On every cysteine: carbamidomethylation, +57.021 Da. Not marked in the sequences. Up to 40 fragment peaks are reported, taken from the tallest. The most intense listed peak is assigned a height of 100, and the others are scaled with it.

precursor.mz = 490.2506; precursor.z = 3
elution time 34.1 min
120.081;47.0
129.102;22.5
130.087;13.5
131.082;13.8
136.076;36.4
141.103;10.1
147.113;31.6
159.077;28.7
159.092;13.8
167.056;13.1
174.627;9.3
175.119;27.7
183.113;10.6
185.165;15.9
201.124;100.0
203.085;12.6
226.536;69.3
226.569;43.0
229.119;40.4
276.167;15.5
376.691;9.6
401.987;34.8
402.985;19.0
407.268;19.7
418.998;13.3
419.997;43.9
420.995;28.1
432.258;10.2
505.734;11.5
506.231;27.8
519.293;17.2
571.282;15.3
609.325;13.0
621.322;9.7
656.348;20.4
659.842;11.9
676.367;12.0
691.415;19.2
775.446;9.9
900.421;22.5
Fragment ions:
m/z 175.119: y1
m/z 201.124: a2
m/z 229.119: b2
m/z 432.258: y4
m/z 505.734: y9-H2O++
m/z 506.231: y9-NH3++
m/z 519.293: y5
m/z 571.282: y10++
m/z 656.348: y6
m/z 900.421: y8
Sequence: DLVLQDEHSVSAR
Estimated confidence: near certain
Modifications: none | Elemental formula: C61H101N19O23 | Calculated mass: 1467.7318 Da | Precursor mass error: -1.2 ppm | Cleavages seen: 7 of 12 | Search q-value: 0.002 | Protein match: Man1/Src1 C-terminal domain-containing protein (FOMPIDRAFT_1034005, S8G769) | Position in protein: 798-810 | Observed mass: 1467.730 Da

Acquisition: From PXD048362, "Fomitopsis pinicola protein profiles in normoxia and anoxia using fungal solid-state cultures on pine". The sample comes from Fomitopsis pinicola. Protease used: trypsin. MS instrument: Orbitrap Exploris 480.